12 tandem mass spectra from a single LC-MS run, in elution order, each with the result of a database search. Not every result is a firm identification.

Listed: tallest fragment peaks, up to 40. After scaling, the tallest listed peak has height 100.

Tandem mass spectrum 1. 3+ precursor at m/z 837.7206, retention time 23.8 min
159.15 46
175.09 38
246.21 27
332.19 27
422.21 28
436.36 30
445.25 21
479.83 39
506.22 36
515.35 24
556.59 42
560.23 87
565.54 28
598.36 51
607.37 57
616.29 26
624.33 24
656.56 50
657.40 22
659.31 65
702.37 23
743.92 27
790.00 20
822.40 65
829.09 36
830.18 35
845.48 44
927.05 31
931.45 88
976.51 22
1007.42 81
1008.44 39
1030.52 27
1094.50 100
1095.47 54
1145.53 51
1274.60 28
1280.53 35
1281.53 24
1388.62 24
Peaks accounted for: y1 +R = 175.09 | y2 +A = 246.21 | y6 = 560.23 | y7 +V = 659.31 | y8 +Y = 822.40 | y10 +GQ = 1007.42 | y11 +S = 1094.50 | y12 +W = 1280.53 | b5^2+ = 332.19 | b7^2+ +AH = 436.36 | b8^2+ +S = 479.83 | b9^2+ +A = 515.35 | b10^2+ +T = 565.54 | b11^2+ +T = 616.29 | b15^2+ = 845.48 | b16^2+ +Y = 927.05 | b17^2+ +V = 976.51 | b11-H2O^2+ = 607.37 | b13-H2O^2+ = 743.92 | W immonium = 159.15 | y10 isotope = 1008.44 | y11 isotope = 1095.47 | y12 isotope = 1281.53
Rank 1: NN(+0.98)YRNAHSATTWSGQYVGGAEAR
Match probability: 0.35
Alternatives: NNYRN(+0.98)AHSATTWSGQYVGGAEAR (confidence 0.35); N(+0.98)NYRNAHSATTWSGQYVGGAEAR (confidence 0.25)
From protein: Streptavidin (P22629) | Residues: 105-127

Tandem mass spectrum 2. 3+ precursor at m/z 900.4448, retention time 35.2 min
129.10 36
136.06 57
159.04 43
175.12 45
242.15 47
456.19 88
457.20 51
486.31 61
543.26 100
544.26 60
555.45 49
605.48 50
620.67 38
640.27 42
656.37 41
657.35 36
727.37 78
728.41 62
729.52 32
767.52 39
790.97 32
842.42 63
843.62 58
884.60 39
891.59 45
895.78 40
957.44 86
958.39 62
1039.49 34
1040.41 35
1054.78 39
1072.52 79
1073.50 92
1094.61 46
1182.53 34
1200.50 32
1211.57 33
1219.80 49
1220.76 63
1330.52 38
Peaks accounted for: y5 = 555.45 | y13^2+ = 620.67 | y18^2+ = 842.42 | b22^2+ = 1072.52 | y1 or b2 = 175.12 | y7 or b7 = 727.37
Rank 1: SSLREPGRMLTTAGQAAVGSGDAHGDR isolated at M+2
Match probability: 0.55
Alternatives: KLLQM(+15.99)TGEWLNTTGAAQQSPEHRS (confidence 0.05)

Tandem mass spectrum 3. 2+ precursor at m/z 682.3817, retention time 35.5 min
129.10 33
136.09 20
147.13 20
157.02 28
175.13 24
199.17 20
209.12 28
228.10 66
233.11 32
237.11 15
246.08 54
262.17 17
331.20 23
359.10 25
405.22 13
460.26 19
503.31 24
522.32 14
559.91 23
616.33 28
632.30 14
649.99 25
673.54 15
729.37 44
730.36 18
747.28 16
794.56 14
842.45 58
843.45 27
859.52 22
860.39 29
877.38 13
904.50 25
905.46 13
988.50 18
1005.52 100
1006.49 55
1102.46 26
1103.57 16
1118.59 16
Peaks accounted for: y2 +N(+0.98)K = 262.17 | y4 +PT = 460.26 | y5 +R = 616.33 | y6 +L = 729.37 | y7 +L = 842.45 | y8 +Y = 1005.52 | y8^2+ = 503.31 | y9 +I = 1118.59 | y9^2+ = 559.91 | b2 +SS = 175.13 | b3 +A = 246.08 | b4 +I = 359.10 | b5 +Y = 522.32 | b8 +LLR = 904.50 | b10 +PT = 1102.46 | y1-H2O = 129.10 | y8-NH3 = 988.50 | b2-H2O = 157.02 | b3-H2O = 228.10 | a4 = 331.20 | y1 or a2 = 147.13 | parent-H2O^2+ = 673.54 | Y immonium = 136.09 | y7 isotope = 843.45 | b8 isotope = 905.46 | y8 isotope = 1006.49 | b10 isotope = 1103.57
Rank 1: SSAIYLLRPTN(+0.98)K
Match probability: 0.98
Calculated mass: 1362.7507 Da

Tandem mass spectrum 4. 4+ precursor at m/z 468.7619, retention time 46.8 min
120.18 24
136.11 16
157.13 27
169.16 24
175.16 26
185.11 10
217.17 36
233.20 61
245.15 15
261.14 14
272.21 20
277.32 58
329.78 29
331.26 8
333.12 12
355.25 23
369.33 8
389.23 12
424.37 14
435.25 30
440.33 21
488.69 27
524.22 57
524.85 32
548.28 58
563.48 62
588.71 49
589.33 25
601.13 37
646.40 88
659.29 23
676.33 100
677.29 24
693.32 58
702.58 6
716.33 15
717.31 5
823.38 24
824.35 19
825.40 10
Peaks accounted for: y1 +R = 175.16 | y3 +SA = 333.12 | y5^2+ +ST = 261.14 | y8^2+ +RLG = 424.37 | y9^2+ +E = 488.69 | y10^2+ +A = 524.22 | y11^2+ +E = 588.71 | y12^2+ +D = 646.40 | y13^2+ +L = 702.58 | y16^3+ +LK(+42.01)L = 601.13 | b2 +AL = 185.11 | b3 +K(+42.01) = 355.25 | b12^2+ = 676.33 | a2 or y1-H2O = 157.13 | y15^3+ or b5-H2O = 563.48
Rank 1: ALK(+42.01)LLDEAERLGSTSAR
Match probability: 0.85
Calculated mass: 1871.0112 Da

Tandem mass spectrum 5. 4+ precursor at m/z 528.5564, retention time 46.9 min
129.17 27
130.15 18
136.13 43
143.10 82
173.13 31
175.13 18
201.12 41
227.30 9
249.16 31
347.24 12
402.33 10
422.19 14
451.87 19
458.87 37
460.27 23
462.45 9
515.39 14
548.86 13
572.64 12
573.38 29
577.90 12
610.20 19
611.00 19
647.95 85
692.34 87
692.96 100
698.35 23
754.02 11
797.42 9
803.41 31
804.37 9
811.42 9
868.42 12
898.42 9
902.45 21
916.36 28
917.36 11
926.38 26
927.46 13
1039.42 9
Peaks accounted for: y7 = 803.41 | y7^2+ = 402.33 | y8 +V = 902.45 | y8^2+ = 451.87 | y10^2+ +EI = 572.64 | y17^3+ = 647.95 | b10^2+ = 548.86 | a2 = 143.10 | b6 or y16^3+ = 610.20 | b8 or b16^2+ = 868.42 | y7 isotope = 804.37
Rank 1: GIIK(+42.01)VGEEVEIVGIKETQK
Match probability: 0.50

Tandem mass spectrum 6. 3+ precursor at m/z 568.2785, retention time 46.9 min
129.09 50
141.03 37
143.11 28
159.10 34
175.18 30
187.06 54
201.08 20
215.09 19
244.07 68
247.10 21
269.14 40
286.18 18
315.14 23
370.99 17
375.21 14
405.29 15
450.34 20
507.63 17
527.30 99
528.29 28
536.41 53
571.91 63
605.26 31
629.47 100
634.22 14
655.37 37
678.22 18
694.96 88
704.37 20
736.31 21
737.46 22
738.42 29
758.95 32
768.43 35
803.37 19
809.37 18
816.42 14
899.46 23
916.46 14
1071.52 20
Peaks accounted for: y1 +R = 175.18 | y5 = 527.30 | y6 +K = 655.37 | y7 +L = 768.43 | y8 +M = 899.46 | y8^2+ = 450.34 | y9^2+ +N(+0.98) = 507.63 | y10 +G = 1071.52 | y10^2+ = 536.41 | y11^2+ +A = 571.91 | y12^2+ +D = 629.47 | y13^2+ +M = 694.96 | y15^2+ +GA = 758.95 | y16^2+ +D = 816.42 | b2 +AD = 187.06 | b3 +G = 244.07 | b4 +A = 315.14 | a2 = 159.10 | y5 isotope = 528.29
Rank 1: ADGAMDAGN(+0.98)MLKPALAR
Match probability: 0.98
Calculated mass: 1701.8178 Da

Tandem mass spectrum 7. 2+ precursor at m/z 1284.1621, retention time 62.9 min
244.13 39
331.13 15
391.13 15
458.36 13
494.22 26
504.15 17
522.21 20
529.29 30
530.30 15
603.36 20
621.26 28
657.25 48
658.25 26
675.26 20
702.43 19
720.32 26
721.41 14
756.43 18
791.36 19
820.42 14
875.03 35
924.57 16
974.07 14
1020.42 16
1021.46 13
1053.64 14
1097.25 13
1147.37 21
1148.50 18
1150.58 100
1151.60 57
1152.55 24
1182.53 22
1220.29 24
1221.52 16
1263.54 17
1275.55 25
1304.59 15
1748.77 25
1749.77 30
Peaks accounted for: y2 +PK = 244.13 | y4 +TL = 458.36 | y5 +A = 529.29 | y7 +FN(+0.98) = 791.36 | y11 = 1221.52 | y16 = 1748.77 | y16^2+ = 875.03 | y17^2+ +V = 924.57 | y18^2+ +V = 974.07 | b5 = 522.21 | b6 +V = 621.26 | b7 +V = 720.32 | b4-H2O = 391.13 | b5-H2O = 504.15 | b6-H2O = 603.36 | b7-H2O = 702.43 | a5 = 494.22 | b7 isotope = 721.41 | y16 isotope = 1749.77
Rank 1: GYTSLVVVPVGHHSVEDFN(+0.98)ATLPK
Match probability: 0.90
Calculated mass: 2566.3068 Da

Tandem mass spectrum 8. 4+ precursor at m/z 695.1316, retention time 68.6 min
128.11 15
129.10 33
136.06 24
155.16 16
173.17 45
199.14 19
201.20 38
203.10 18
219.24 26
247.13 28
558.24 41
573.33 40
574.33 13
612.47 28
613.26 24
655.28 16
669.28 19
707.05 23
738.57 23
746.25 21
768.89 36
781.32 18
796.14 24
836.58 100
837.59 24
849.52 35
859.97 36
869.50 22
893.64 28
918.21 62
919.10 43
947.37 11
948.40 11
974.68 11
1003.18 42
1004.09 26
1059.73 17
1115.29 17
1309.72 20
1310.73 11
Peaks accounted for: y5 = 573.33 | y12 = 1309.72 | y16^2+ = 836.58 | y16^3+ = 558.24 | y17^2+ +Y = 918.21 | y17^3+ = 612.47 | y18^2+ +I = 974.68 | y19^2+ +G = 1003.18 | y19^3+ = 669.28 | y20^2+ +L = 1059.73 | y20^3+ = 707.05 | y22^3+ +GE = 768.89 | y25^3+ +GSE = 859.97 | y26^3+ +T = 893.64 | b2 +VT = 201.20 | b19^2+ = 947.37 | y21-H2O^2+ = 1115.29 | a2 = 173.17 | Y immonium = 136.06 | y5 isotope = 574.33 | y12 isotope = 1310.73
Rank 1: VTGSEGELGIYPGHAPLLTAIKPGMIR
Match probability: 0.90
Calculated mass: 2776.4946 Da

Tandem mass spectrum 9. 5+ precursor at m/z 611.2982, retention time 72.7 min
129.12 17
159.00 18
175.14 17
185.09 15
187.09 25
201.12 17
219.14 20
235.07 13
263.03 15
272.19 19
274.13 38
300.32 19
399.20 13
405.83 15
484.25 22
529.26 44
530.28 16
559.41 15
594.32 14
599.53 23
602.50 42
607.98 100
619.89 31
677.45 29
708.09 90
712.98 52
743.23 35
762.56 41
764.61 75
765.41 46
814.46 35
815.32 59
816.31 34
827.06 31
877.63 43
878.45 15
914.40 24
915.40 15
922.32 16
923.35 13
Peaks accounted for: y1 +R = 175.14 | y2 +V = 274.13 | y8^2+ = 484.25 | y11^2+ +GTL = 619.89 | y12^2+ +D = 677.45 | y13^2+ +A = 712.98 | y14^2+ +V = 762.56 | y15^2+ +E = 827.06 | y16^2+ +T = 877.63 | b2 +FA = 219.14 | b7 = 743.23 | b15^2+ = 815.32 | b2-H2O = 201.12 | parent-H2O^5+ = 607.98
Rank 1: FAHSN(+0.98)GQLNDTLTEVADGTLRDLGHDVR
Match probability: 0.75
Alternatives: FAHSNGQ(+0.98)LNDTLTEVADGTLRDLGHDVR (confidence 0.05)

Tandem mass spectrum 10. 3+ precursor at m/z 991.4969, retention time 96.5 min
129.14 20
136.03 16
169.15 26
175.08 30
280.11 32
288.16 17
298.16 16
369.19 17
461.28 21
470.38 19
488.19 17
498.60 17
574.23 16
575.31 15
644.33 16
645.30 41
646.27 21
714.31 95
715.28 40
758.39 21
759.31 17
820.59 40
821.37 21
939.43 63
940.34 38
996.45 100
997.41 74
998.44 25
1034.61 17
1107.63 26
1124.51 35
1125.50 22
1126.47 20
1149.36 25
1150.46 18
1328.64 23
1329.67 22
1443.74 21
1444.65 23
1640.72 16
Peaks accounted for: y1 +R = 175.08 | y2 +I = 288.16 | y4 +EA = 488.19 | y6 +PE = 714.31 | y8 +PQ = 939.43 | y8^2+ = 470.38 | y9 +G = 996.45 | y9^2+ = 498.60 | y10 +Q = 1124.51 | y12 +GF = 1328.64 | y13 +D = 1443.74 | y15^2+ +PV = 820.59 | y19^2+ = 1034.61 | b6 = 645.30 | b7 +L = 758.39 | Y immonium = 136.03 | b6 isotope = 646.27 | y6 isotope = 715.28 | y8 isotope = 940.34 | y9 isotope = 997.41 | y10 isotope = 1125.50 | y12 isotope = 1329.67 | y13 isotope = 1444.65
Rank 1: AIPTVYLFQN(+0.98)GQPVDGFQGPQPEEAIR
Match probability: 0.50
Alternatives: AIPTVYLFQNGQPVDGFQ(+0.98)GPQPEEAIR (confidence 0.25); AIPTVYLFQNGQ(+0.98)PVDGFQGPQPEEAIR (confidence 0.05); AIPTVYLFQ(+0.98)NGQPVDGFQGPQPEEAIR (confidence 0.05)

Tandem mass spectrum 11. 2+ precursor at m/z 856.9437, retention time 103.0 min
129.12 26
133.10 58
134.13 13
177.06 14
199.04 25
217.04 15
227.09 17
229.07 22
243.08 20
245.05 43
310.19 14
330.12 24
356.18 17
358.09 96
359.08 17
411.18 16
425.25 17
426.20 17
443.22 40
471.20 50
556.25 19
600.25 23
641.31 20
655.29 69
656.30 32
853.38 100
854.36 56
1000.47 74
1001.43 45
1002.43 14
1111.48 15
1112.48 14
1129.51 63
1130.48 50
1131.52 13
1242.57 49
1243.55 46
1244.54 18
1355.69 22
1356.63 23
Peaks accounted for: y2 +YK = 310.19 | y3 +T = 411.18 | y5 +PF = 655.29 | y7 +PT = 853.38 | y8 +F = 1000.47 | y9 +E = 1129.51 | y10 +L = 1242.57 | y11 +L = 1355.69 | b2 +LN(+0.98) = 229.07 | b3 +E = 358.09 | b4 +L = 471.20 | y1-H2O = 129.12 | y9-H2O = 1111.48 | a3 = 330.12 | a4 = 443.22 | a5 = 556.25 | b3 isotope = 359.08 | y5 isotope = 656.30 | y7 isotope = 854.36 | y8 isotope = 1001.43 | y9 isotope = 1130.48 | y10 isotope = 1243.55 | y11 isotope = 1356.63
Rank 1: LN(+0.98)ELLEFPTPFTYK
Match probability: 0.98
Calculated mass: 1711.8709 Da

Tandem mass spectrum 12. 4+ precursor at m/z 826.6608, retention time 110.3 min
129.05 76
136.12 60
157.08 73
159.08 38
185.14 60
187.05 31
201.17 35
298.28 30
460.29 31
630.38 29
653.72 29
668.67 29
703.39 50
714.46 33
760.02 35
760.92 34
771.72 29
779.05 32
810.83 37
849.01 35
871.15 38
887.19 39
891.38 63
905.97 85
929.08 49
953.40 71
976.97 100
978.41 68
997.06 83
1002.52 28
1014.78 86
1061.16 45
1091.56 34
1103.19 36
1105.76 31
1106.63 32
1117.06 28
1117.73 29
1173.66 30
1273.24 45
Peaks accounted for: y8 = 891.38 | y9 +S = 978.41 | y10 +L = 1091.56 | b2 +AL = 185.14 | b12^2+ = 653.72 | b13^2+ +V = 703.39 | b14^2+ +I = 760.02 | b20^3+ = 714.46 | b27^3+ = 953.40 | a2 or y1-H2O = 157.08 | W immonium = 159.08
Rank 1: ALRGHSHFVSDVVISSDGQ(+0.98)FALSGSWDGTLR isolated at M+1
Match probability: 0.70
Alternatives: ALRGHSHFVSDVVISSDGQFALSGSWDGTLR isolated at M+2 (confidence 0.15)
From protein: Small ribosomal subunit protein RACK1 (Rack1, P68040) | Residues: 58-88

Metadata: Digestion enzyme: trypsin. Acquired on Orbitrap Fusion with HCD. The fragment scans are low resolution (about ±0.5 m/z).